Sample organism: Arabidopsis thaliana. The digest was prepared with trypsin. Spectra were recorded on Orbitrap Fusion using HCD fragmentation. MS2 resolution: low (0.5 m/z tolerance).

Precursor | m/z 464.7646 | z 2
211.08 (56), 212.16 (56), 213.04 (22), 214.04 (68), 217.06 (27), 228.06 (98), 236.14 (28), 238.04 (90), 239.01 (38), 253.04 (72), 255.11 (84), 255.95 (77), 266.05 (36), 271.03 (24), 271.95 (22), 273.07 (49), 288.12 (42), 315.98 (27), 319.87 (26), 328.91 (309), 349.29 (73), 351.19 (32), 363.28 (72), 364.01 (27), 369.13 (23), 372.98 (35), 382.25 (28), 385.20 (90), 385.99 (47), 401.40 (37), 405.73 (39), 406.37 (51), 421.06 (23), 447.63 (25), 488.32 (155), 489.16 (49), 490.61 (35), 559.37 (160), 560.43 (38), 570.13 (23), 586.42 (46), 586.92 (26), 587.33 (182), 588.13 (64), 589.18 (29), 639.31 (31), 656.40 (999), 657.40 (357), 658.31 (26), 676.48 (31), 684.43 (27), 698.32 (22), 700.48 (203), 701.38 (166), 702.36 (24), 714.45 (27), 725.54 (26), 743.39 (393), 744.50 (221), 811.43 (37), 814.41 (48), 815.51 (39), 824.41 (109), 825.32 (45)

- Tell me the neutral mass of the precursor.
  Neutral mass = 2 × (m/z − 1.00728) = 927.515 Da.

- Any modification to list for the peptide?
  No, there is none to report.

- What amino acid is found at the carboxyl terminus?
  R = arginine.

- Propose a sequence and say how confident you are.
  #1 NASPASLLR (prob. 0.99)

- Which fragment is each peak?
  255.11 b3-H2O; 273.07 b3; 288.12 y2; 328.91 y6 2+; 401.40 y3; 488.32 y4; 489.16 y4 iso1; 559.37 y5; 560.43 y5 iso1; 656.40 y6; 657.40 y6 iso1; 743.39 y7; 744.50 y7 iso1; 814.41 y8

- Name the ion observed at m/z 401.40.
  m/z: 401.40 | Ion: y3 | Description: the last 3 residues (LLR), charge 1+